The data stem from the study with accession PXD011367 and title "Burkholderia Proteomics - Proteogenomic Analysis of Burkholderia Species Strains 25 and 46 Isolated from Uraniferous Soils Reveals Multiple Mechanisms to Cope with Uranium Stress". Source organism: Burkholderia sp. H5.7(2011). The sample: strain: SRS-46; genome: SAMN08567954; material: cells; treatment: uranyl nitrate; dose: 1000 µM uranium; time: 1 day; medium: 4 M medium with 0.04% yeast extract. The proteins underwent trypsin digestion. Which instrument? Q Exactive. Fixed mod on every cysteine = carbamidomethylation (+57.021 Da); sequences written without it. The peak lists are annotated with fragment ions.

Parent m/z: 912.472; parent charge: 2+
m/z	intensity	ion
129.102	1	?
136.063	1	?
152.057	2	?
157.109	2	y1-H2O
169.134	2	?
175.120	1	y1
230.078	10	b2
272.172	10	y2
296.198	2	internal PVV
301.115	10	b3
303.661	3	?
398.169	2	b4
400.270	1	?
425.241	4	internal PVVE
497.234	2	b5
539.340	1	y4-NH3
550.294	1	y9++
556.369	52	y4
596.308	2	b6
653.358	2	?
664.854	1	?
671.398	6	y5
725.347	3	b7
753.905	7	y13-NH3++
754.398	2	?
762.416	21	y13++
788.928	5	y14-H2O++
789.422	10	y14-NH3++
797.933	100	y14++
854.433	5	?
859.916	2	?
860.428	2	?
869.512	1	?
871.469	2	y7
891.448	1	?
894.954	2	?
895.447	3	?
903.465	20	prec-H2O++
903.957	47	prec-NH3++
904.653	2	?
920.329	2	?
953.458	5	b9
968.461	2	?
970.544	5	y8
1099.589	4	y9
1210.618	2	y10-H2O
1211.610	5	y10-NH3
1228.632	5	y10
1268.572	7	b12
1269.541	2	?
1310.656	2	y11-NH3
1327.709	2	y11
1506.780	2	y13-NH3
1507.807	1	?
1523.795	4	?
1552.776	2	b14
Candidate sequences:
1. NDAPVVEEVAEDKRPR (confidence 0.99)
PTMs: none
Chemical formula: C76H126N24O28
Intensity explained: 89%
Bonds covered: 12 of 15
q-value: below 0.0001
Measured neutral mass: 1822.929 Da
Residues whose order the peaks leave open: N1-D2, A10-E11, K13-R14